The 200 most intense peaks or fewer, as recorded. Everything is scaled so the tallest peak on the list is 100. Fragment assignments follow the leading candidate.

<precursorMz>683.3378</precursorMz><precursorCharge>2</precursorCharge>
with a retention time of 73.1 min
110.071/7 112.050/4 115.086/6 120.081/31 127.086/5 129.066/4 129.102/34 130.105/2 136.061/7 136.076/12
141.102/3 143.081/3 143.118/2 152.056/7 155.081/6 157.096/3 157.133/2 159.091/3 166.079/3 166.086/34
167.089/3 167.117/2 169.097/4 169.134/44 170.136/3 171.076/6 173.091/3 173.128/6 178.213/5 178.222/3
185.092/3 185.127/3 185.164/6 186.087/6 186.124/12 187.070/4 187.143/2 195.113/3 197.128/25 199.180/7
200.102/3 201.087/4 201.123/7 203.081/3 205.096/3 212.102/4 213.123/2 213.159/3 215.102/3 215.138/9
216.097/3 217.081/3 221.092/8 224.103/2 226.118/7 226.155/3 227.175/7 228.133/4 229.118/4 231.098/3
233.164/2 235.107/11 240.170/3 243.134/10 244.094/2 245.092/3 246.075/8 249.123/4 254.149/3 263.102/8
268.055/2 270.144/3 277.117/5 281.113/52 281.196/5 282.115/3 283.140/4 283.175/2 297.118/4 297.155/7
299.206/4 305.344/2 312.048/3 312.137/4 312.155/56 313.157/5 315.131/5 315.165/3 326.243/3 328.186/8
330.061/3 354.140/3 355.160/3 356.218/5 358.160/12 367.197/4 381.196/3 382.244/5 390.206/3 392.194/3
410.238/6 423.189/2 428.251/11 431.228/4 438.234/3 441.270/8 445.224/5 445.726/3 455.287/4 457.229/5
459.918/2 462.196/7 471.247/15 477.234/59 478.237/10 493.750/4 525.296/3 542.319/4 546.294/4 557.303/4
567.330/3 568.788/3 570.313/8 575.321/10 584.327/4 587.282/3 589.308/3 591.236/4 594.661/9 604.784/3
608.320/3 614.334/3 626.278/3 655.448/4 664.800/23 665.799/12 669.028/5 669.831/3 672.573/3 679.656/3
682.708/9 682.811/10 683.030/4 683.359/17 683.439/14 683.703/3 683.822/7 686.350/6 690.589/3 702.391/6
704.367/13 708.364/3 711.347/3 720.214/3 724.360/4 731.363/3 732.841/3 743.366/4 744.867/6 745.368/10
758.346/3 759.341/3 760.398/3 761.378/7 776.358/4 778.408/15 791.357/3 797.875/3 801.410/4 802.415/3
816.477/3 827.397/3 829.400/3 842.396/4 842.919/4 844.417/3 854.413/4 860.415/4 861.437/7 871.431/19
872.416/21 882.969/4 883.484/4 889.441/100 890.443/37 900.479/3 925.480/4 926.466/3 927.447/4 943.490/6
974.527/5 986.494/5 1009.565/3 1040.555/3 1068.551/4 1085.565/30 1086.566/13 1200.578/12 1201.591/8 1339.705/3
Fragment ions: 166.086 y1 +F, 281.113 y2 +D, 477.234 y4 +PV, 791.357 y7 +EGQ, 186.124 b2 +GK, 299.206 b3 +I, 428.251 b4 +E, 575.321 b5 +F, 704.367 b6 +E, 761.378 b7 +G, 381.196 b7^2, 889.441 b8 +Q, 445.224 b8^2, 986.494 b9 +P, 493.750 b9^2, 1085.565 b10 +V, 1200.578 b11 +D, 263.102 y2-H2O, 587.282 y5-H2O, 169.097 b2-NH3, 281.196 b3-H2O, 410.238 b4-H2O, 557.303 b5-H2O, 686.350 b6-H2O, 743.366 b7-H2O, 871.431 b8-H2O, 872.416 b8-NH3, 169.134 int PV-CO, 186.087 int GQ, 187.070 int EG, 197.128 int PV, 215.102 int VD, 215.138 int IE-CO, 226.118 int QP, 243.134 int IE, 249.123 int EF-CO, 277.117 int EF, 283.140 int GQP, 297.118 int EGQ-H2O, 312.155 int PVD, 315.131 int EGQ, 462.196 int FEGQ, 120.081 Imm-F, 167.089 y1 13C, 170.136 int PV-CO 13C, 282.115 y2 13C, 313.157 int PVD 13C, 445.726 b8^2 13C, 478.237 y4 13C, 890.443 b8 13C, 1086.566 b10 13C, 1201.591 b11 13C
Ranked matches:
- GKIEFEGQPVDF: firm
Elemental formula: C63H92N14O20
Error: -0.1 ppm
Matched intensity: 51%
Bonds covered: 10 of 11
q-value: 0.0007
Protein match: Carbamoyl-phosphate synthase [ammonia], mitochondrial (CPS1, P31327)
Neutral mass: 1364.661 Da
Order not fixed by the main ion series: G1-K2

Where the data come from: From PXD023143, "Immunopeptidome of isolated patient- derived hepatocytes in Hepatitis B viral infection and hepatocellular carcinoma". This one is from Homo sapiens. Conditions of this sample: extract: HLA-I bound peptides (immunoprecipitation). No protease step here; the peptides were measured undigested. Fragmentation was carried out by HCD, with Orbitrap Fusion Lumos as the instrument.